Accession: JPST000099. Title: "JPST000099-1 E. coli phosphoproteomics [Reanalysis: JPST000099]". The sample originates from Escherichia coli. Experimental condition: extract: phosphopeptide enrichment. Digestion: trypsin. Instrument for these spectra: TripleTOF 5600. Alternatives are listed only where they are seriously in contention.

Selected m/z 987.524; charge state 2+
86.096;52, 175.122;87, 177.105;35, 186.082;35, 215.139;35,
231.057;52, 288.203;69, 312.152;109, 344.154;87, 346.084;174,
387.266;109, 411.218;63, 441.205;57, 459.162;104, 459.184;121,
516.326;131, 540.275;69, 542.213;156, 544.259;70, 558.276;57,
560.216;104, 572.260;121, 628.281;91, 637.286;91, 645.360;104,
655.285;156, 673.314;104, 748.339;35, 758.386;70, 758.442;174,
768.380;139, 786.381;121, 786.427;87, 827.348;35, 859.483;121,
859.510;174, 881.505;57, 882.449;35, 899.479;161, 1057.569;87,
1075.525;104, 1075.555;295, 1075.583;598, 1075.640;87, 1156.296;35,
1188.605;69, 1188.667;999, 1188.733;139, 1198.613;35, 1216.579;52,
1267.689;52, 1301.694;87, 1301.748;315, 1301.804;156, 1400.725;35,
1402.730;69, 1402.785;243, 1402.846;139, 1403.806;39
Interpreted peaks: 175.122 -> y(1), 288.203 -> y(2), 387.266 -> y(3), 645.360 -> y(5), 758.442 -> y(6), 859.483 -> y(7), 1075.555 -> y(9), 1188.667 -> y(10), 1301.748 -> y(11), 1402.785 -> y(12), 572.260 -> b(5), 673.314 -> b(6), 786.381 -> b(7), 899.479 -> b(8), 1216.579 -> b(11), 1057.569 -> y(9)-H2O, 655.285 -> b(6)-H2O, 768.380 -> b(7)-H2O, 1188.605 -> a(11), 215.139 -> LT internal, 86.096 -> immonium L/I
Sequences that fit:
  IDDDLTLLSETLEEVLR, confident
Mods: none; Chemical formula: C85H144N20O33; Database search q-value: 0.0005; Source protein: Protein ElaB (elaB, P0AEH7); Organism: Escherichia coli; Neutral mass: 1973.033 Da; Stretches of unproven order: I1-L5, S9-E10